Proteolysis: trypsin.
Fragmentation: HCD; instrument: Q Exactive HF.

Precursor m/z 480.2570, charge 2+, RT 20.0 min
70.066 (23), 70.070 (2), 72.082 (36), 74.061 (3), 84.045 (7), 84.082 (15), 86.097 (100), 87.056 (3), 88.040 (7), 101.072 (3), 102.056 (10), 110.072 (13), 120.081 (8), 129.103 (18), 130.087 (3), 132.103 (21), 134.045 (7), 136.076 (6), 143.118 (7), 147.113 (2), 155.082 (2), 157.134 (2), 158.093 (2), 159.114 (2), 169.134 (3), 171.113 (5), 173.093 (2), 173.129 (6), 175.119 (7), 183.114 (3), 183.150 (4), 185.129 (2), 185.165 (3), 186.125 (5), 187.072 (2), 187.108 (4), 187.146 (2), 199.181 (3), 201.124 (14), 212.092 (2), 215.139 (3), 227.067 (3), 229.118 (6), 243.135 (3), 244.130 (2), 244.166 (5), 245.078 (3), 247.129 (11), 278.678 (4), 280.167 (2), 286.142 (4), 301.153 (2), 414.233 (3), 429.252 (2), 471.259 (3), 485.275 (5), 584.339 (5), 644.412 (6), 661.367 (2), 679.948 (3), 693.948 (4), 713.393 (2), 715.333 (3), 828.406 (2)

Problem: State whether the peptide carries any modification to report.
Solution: Modifications to report: none.

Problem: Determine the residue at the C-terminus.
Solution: Leucine or isoleucine (L/I)

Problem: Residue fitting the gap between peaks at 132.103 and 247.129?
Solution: The spacing of 115.026 matches aspartate (D), whose residue mass is 115.027.

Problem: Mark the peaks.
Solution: 132.103 (y1) | 247.129 (y2) | 171.113 (b2) | 414.233 (b4) | 485.275 (b5) | 243.135 (b5++) | 584.339 (b6) | 713.393 (b7) | 828.406 (b8) | 229.118 (y2-H2O) | 143.118 (a2) | 471.259 (precursor-H2O++) | 186.125 (int. GK) | 187.072 (int. DA) | 227.067 (int. ED-H2O) | 244.130 (int. KD) | 245.078 (int. ED) | 286.142 (int. DAV) | 301.153 (int. GKD) | 72.082 (immonium V) | 84.045 (immonium E-H2O) | 84.082 (immonium K-NH3) | 86.097 (immonium L/I) | 88.040 (immonium D) | 102.056 (immonium E)

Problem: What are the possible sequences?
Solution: LGKDAVEDL
P(correct): 0.98

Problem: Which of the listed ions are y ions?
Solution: y1 and y2.